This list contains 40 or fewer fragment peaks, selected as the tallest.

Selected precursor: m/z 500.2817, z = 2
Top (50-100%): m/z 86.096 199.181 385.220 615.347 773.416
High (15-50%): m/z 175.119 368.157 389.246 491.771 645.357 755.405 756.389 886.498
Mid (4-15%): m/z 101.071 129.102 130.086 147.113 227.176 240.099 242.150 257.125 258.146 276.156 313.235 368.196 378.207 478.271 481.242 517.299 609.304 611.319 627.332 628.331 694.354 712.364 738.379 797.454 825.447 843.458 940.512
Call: RLDPETLR
Estimated probability: 99%
Error: -2.0 ppm
Matched intensity: 47%
Protein's organism: Toxoplasma gondii
Residues whose order the peaks leave open: L2-D3, P4-E5
Assignments:
m/z 175.119: y1 +R
m/z 615.347: y5
m/z 843.458: y7 +LD
m/z 385.220: b3 +RLD
m/z 611.319: b5 +PE
m/z 712.364: b6 +T
m/z 825.447: b7 +L
m/z 368.196: b3-17
m/z 694.354: b6-18
m/z 797.454: a7
m/z 491.771: precursor-17^2
m/z 86.096: Imm-L/I

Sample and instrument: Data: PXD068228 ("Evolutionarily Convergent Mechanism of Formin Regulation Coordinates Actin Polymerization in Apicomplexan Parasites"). Sample from Toxoplasma gondii ME49. Sample conditions: strain: ME49; extract: in-gel tryptic digest. Proteins were cut into peptides with trypsin. The data come from Orbitrap Eclipse.